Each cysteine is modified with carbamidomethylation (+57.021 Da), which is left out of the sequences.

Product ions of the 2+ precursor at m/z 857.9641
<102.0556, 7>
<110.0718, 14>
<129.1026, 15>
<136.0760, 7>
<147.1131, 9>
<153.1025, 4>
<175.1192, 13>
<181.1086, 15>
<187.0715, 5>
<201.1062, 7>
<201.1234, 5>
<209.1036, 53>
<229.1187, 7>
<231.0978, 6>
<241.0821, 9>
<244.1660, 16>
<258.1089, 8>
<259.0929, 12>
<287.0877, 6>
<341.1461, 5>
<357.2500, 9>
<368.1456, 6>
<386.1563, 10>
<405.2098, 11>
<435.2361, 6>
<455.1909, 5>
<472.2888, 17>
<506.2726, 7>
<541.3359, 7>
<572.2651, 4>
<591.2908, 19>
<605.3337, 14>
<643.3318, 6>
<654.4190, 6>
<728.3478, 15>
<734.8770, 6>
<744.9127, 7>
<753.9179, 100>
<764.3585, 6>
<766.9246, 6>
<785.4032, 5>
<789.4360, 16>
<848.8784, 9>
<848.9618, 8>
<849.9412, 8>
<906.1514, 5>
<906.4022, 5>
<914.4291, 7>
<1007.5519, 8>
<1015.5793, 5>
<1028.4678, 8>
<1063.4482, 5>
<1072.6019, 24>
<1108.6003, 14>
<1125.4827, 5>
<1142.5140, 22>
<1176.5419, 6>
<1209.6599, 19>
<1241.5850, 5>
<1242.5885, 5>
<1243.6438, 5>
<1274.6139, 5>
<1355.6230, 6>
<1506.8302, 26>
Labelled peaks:
y1 175.1192
y4 472.2888
y9 1015.5793
y10 1072.6019
y11 1209.6599
y11++ 605.3337
y14 1506.8302
y14++ 753.9179
y15++ 789.4360
b2 209.1036
b5 506.2726
b6 643.3318
b12 1243.6438
y14-H2O++ 744.9127
a2 181.1086
prec-H2O++ 848.9618
internal SL 201.1234
internal TE 231.0978
internal PSLH 435.2361
immonium E 102.0556
immonium H 110.0718
Best candidate: HAPSLHGSTELLPLSR
ID confidence: 90%
Close rivals: none
Modified residues: none
Elemental formula: C75H123N23O23
Precursor mass error: -1.5 ppm
Matched intensity: 52%
Bonds covered: 7 of 15

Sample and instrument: The sample was sourced from Homo sapiens. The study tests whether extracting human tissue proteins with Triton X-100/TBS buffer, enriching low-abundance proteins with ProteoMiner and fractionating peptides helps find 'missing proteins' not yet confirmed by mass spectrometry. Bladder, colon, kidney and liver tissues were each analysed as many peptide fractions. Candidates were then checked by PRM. Sample conditions: material: bladder tissue; method: LC-MS/MS, Q Exactive HF. The peptides result from digestion with trypsin. Fragmentation = HCD.